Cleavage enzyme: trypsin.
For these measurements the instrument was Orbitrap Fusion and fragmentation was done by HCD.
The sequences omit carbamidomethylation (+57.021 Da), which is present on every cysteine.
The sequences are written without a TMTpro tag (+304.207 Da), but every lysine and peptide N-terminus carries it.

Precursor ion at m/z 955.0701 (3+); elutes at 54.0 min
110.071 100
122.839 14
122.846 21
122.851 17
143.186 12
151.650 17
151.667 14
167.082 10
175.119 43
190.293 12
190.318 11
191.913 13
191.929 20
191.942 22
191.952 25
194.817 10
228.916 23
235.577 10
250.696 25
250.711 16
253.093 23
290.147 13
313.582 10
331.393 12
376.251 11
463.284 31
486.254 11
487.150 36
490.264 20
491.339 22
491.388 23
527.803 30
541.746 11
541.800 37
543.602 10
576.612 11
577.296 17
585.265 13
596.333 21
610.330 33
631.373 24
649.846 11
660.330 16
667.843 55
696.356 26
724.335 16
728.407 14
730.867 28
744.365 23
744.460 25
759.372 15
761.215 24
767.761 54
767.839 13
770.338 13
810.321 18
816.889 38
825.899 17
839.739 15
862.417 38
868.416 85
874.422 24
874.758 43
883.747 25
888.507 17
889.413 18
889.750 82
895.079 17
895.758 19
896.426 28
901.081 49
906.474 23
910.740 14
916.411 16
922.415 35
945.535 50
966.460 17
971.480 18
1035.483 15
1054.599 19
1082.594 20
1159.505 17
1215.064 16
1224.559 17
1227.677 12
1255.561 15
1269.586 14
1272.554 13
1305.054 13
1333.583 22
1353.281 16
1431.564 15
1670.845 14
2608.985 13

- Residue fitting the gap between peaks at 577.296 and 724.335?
  Gap 147.039: methionine (M) with oxidation, residue mass 147.035.

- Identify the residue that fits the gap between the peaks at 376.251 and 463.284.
  Gap of 87.033 observed, consistent with residue mass 87.032 for serine (S).

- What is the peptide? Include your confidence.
  ASPALGSGHHDGS[Phospho]GDS[Phospho]LEM[Oxidation]SSLDR [99%]

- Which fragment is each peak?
  * 110.071 = H immonium
* 667.843 = b11^2
* 945.535 = b8
* 175.119 = y1
* 816.889 = b15-H3PO4^2
* 541.800 = b9^2
* 922.415 = precursor-H3PO4^3
* 610.330 = b10^2
* 463.284 = b2
* 730.867 = b13-H3PO4^2
* 696.356 = b12^2
* 744.460 = b5
* 631.373 = b4
* 490.264 = y4
* 1082.594 = b9
* 1054.599 = a9
* 888.507 = b7
* 966.460 = y8
* 577.296 = y5
* 724.335 = y6
* 660.330 = y6-CH4SO
* 759.372 = b14-H3PO4^2
* 1035.483 = y9-H3PO4
* 1431.564 = y13-H3PO4
* 290.147 = y2
* 376.251 = b1

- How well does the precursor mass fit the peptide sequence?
  Calc. m/z 955.0691, error +1.1 ppm.